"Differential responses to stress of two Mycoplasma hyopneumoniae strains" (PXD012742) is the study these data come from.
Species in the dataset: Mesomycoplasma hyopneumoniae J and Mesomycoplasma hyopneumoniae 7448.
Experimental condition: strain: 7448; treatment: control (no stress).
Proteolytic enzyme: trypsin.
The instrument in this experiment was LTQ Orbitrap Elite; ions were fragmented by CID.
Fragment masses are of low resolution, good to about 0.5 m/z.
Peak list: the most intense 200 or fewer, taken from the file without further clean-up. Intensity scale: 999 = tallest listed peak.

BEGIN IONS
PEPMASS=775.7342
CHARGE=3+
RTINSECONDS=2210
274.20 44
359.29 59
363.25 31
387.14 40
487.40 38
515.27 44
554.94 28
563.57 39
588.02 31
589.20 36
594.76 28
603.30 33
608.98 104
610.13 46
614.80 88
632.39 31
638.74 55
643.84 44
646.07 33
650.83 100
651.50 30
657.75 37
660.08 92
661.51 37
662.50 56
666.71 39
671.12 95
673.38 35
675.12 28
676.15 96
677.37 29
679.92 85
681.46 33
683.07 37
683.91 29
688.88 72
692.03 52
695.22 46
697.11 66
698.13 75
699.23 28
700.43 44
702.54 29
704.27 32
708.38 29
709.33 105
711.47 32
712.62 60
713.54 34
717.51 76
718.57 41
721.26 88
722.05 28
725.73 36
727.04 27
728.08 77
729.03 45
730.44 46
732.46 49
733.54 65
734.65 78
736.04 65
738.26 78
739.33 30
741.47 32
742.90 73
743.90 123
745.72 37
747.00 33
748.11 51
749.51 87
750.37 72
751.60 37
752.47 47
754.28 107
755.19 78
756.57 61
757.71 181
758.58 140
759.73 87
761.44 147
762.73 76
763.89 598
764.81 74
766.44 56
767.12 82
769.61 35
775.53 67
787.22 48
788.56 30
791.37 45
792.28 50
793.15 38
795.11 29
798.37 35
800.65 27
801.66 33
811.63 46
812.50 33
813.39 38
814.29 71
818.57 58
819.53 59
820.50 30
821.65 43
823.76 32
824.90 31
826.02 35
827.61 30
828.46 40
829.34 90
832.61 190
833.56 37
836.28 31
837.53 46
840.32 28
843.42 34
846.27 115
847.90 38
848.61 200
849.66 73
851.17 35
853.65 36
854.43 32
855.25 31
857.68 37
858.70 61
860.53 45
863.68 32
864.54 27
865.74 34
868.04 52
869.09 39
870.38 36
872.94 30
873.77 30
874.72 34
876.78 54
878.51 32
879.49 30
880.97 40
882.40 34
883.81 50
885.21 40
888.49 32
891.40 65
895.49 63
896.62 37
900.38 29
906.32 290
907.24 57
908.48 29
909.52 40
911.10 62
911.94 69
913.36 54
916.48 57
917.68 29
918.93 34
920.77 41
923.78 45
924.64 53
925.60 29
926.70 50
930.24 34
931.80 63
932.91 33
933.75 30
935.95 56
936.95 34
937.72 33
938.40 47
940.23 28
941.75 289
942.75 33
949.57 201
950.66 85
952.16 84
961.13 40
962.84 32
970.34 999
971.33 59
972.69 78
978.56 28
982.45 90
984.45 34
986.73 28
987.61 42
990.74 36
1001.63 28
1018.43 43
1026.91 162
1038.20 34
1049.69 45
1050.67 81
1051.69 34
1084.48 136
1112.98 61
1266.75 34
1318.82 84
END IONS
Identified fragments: b(3) (274.20), y(3) (363.25), b(6) (515.27), b(14)-H2O++ (679.92), y(14)++ (754.28), b(8) (761.44), y(16)++ (832.61), y(8) (848.61), y(8) iso1 (849.66), y(17)++ (906.32), y(18)++ (941.75), y(9) (949.57), y(9) iso1 (950.66), y(19)++ (970.34), b(20)++ (982.45), y(20)++ (1026.91), y(10) (1050.67), y(10) iso1 (1051.69), y(21)++ (1084.48), y(12) (1266.75)
Sequence: TGDIGAFVGLKDTTTGDSLISEK (near certain, 99%)
Modified residues: none | Formula: C100H165N25O38 | Calculated mass: 2324.1747 Da | Mass error: +2.6 ppm | Explained intensity: 26% | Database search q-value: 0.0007 | Protein's organism: Mesomycoplasma hyopneumoniae | Stretches of unproven order: T1-G2, L10-K11, D12-T13, G16-I20, S21-K23